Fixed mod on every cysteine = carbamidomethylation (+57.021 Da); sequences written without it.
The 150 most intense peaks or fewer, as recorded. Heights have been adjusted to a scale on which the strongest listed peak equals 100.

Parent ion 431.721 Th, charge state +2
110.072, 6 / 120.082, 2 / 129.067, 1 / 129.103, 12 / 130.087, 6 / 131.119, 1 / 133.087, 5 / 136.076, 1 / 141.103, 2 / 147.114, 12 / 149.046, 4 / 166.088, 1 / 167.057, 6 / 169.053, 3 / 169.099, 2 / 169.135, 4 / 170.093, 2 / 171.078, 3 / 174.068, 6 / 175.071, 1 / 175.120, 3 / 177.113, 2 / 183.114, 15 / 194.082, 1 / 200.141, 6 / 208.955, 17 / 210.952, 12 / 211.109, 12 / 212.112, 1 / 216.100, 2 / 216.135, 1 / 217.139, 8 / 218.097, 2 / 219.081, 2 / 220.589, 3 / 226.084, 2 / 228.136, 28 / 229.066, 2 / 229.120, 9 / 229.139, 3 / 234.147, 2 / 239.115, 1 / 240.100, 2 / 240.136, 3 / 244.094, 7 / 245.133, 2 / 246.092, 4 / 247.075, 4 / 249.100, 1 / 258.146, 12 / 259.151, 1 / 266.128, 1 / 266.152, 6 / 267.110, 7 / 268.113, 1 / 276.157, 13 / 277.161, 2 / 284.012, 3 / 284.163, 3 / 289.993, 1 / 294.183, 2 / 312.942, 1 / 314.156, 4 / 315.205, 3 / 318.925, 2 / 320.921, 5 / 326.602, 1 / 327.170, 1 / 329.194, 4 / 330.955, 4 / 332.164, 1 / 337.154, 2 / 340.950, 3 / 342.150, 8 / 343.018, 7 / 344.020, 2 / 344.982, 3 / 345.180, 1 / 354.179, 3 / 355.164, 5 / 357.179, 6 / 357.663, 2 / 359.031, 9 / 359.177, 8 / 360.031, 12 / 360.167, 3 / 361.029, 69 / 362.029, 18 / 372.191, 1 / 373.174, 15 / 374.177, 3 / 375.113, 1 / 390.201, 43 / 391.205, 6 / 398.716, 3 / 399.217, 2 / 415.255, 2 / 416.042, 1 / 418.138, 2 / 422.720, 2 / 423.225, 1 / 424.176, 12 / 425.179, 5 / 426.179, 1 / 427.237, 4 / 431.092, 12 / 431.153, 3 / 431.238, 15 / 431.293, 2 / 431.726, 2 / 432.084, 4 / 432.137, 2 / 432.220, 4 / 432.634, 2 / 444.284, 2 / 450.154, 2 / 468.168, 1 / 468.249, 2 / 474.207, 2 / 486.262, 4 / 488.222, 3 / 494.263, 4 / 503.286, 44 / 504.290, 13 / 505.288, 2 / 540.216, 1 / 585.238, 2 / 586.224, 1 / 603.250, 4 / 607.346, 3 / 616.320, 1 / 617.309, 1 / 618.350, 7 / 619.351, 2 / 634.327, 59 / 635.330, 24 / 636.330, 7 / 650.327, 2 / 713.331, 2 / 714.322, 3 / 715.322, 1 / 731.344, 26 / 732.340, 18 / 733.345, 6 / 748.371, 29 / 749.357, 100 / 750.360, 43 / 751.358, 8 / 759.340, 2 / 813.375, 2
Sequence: LN[Deamidated]MLNEK
Match confidence: low
Runners-up: LNMLNEK via the M+1 peak (low)
From protein: Myosin light chain kinase 3 (MYLK3, Q32MK0); Residues: 29-35; Protein's organism: Homo sapiens; Observed mass: 861.427 Da
Peaks accounted for, assuming the first:
129.10  y1-H2O
130.09  y1-NH3
147.11  y1
200.14  internal LN-CO
211.11  b2-H2O
212.11  b2-H2O M+1
216.10  internal NE-CO
217.14  internal ML-CO
219.08  internal N[Deamidated]M-CO
226.08  internal NE-H2O
228.14  internal LN
229.12  b2
229.14  internal LN M+1
244.09  internal NE
245.13  internal ML
247.08  internal N[Deamidated]M
258.15  y2-H2O
259.15  y2-H2O M+1
276.16  y2
277.16  y2 M+1
332.16  a3
342.15  b3-H2O
357.18  internal LNE
359.18  internal MLN
372.19  y3-H2O
373.17  y3-NH3
374.18  y3-NH3 M+1
390.20  y3
391.21  y3 M+1
422.72  precursor-H2O(2+)
423.23  precursor-H2O(2+) M+1
431.73  precursor(2+)
474.21  internal N[Deamidated]MLN
486.26  y4-NH3
488.22  internal MLNE
503.29  y4
504.29  y4 M+1
616.32  y5-H2O
634.33  y5
635.33  y5 M+1
636.33  y5 M+2
731.34  y6-H2O
749.36  y6
750.36  y6 M+1
751.36  y6 M+2

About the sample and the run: The sample derives from Homo sapiens. Digested with trypsin. The peptide ions were fragmented by HCD.